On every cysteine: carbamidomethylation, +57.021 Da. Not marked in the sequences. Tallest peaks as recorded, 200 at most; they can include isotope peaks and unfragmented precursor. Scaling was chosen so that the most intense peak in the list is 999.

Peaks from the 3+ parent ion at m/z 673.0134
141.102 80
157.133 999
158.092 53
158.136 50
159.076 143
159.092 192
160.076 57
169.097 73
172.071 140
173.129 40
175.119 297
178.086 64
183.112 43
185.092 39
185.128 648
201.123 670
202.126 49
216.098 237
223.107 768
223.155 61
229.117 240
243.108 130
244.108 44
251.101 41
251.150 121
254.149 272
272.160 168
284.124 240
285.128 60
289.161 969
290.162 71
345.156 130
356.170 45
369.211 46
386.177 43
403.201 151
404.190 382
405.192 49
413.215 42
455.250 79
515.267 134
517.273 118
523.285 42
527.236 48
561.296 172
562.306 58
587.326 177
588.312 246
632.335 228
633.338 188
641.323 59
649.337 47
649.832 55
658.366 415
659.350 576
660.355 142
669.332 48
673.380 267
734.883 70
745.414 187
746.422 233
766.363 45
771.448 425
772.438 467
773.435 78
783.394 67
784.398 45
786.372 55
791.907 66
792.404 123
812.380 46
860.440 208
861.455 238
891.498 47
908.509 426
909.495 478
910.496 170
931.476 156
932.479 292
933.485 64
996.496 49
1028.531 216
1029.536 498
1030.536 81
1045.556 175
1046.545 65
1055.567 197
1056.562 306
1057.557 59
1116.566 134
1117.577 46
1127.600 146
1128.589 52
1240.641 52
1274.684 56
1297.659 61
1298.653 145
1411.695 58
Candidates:
- ALSYNGLGNAFHLAAIN(deam)GGR, probability 0.98
PTMs: deamidation on N17
Mass error: +0.3 ppm
Matched intensity: 57%
Measured neutral mass: 2016.018 Da
Peak annotations: y1 +R at 175.119, y3 +GG at 289.161, y4 +N(deam) at 404.190, y5 +I at 517.273, y6 +A at 588.312, y7 +A at 659.350, y8 +L at 772.438, y9 +H at 909.495, y9 2+ at 455.250, y10 +F at 1056.562, y11 +A at 1127.600, y13 +GN at 1298.653, y13 2+ at 649.832, y15 2+ +GL at 734.883, y16 2+ +N at 791.907, y19 3+ +LSY at 649.337, b2 +AL at 185.128, b3 +S at 272.160, y1-NH3 at 158.092, y4-H2O at 386.177, y13-NH3 2+ at 641.323, y16-NH3 2+ at 783.394, b3-H2O at 254.149, b14-H2O at 1411.695, a2 at 157.133, internal NG at 172.071, internal LS-CO at 173.129, internal LS-H2O at 183.112, internal LS at 201.123, internal SY-CO at 223.107, internal HL-CO at 223.155, internal IN(deam) at 229.117, internal GNA at 243.108, internal SY at 251.101, internal HL at 251.150, internal AFH at 356.170, a2 13C at 158.136, internal LS 13C at 202.126, y3 13C at 290.162, y4 13C at 405.192, y7 13C at 660.355, y8 13C at 773.435, y16 2+ 13C at 792.404, y9 13C at 910.496, y10 13C at 1057.557

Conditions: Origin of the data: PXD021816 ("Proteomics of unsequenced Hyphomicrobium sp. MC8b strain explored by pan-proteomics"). Taxonomy: Hyphomicrobium sp. MC8b. The sample: strain: MC8b; material: cells; medium: mineral minimal medium; time: exponential phase; genome: PRJEB40967. Proteins were proteolysed with trypsin. The instrument used was Q Exactive HF.